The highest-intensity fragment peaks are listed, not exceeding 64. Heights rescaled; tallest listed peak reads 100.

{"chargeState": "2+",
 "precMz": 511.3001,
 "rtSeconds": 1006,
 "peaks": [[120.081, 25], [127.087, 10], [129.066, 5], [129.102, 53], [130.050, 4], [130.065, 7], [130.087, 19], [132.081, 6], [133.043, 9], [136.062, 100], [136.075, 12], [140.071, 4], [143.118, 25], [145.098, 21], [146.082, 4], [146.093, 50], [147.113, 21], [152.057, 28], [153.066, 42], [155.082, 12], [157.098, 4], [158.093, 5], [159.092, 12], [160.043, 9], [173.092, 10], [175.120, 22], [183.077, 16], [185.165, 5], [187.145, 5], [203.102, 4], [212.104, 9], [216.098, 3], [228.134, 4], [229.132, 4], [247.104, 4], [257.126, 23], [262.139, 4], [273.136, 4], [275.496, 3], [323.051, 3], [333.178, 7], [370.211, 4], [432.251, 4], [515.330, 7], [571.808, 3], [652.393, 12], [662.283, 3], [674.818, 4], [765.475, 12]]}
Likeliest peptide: [+57.0215]-AQIHGGILR 35%
Neutral mass: 1020.586 Da
Fragment annotation: 129.07 b1, 158.09 y1-NH3, 175.12 y1, 229.13 a2, 257.13 b2, 370.21 b3, 515.33 y5, 652.39 y6, 765.48 y7

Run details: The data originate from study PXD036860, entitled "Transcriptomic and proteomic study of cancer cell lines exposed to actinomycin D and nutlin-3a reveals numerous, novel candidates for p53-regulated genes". Organism of origin: Homo sapiens. Sample conditions: strain: A549; time: 48 h; medium: DMEM + 10% FBS 24 h, then serum-free DMEM 24 h. The digest was prepared with trypsin. How were the spectra acquired? On Q Exactive, using HCD.